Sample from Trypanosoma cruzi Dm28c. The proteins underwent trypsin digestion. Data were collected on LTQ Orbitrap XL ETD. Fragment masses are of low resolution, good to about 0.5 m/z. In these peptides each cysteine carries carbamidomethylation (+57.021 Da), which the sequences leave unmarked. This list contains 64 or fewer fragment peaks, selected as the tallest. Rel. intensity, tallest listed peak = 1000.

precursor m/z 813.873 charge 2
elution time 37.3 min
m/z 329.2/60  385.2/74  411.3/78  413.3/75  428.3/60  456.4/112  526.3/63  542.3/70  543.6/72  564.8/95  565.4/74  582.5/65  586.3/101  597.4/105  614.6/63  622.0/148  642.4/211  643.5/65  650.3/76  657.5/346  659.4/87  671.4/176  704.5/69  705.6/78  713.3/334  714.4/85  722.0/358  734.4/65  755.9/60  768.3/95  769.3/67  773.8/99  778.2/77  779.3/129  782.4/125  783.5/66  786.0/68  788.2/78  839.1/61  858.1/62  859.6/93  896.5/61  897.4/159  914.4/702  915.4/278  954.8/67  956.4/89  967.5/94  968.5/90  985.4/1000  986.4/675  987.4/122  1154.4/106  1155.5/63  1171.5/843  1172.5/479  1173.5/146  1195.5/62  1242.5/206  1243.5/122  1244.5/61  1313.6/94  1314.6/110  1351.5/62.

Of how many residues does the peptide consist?
It contains 14 residues.

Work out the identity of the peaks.
| m/z | ion |
|---|---|
| 413.3 | y3 |
| 542.3 | y4 |
| 671.4 | y5 |
| 914.4 | y7 |
| 985.4 | y8 |
| 1171.5 | y9 |
| 586.3 | y9^2+ |
| 1242.5 | y10 |
| 622.0 | y10^2+ |
| 1313.6 | y11 |
| 657.5 | y11^2+ |
| 722.0 | y12^2+ |
| 385.2 | b4 |
| 456.4 | b5 |
| 642.4 | b6 |
| 713.3 | b7 |
| 956.4 | b9 |
| 1351.5 | b12 |
| 782.4 | y6-H2O |
| 896.5 | y7-H2O |
| 897.4 | y7-NH3 |
| 967.5 | y8-H2O |
| 1154.4 | y9-NH3 |
| 428.3 | a5 |
| 643.5 | b6 isotope |
| 714.4 | b7 isotope |
| 783.5 | y6-H2O isotope |
| 915.4 | y7 isotope |
| 986.4 | y8 isotope |
| 1155.5 | y9-NH3 isotope |
| 1172.5 | y9 isotope |
| 1243.5 | y10 isotope |

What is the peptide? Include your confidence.
1. ALEAAWANEEEHEK, probability 99%

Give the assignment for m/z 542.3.
For m/z 542.3, the assignment is y4: the last 4 residues (EHEK), charge 1+.

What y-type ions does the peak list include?
y3, y4, y5, y7, y8, y9, y10, y11 and y12.

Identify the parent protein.
C2 domain-containing protein (TCDM_11424, V5B4V3), residues 534 to 547.

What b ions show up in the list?
b4, b5, b6, b7, b9 and b12.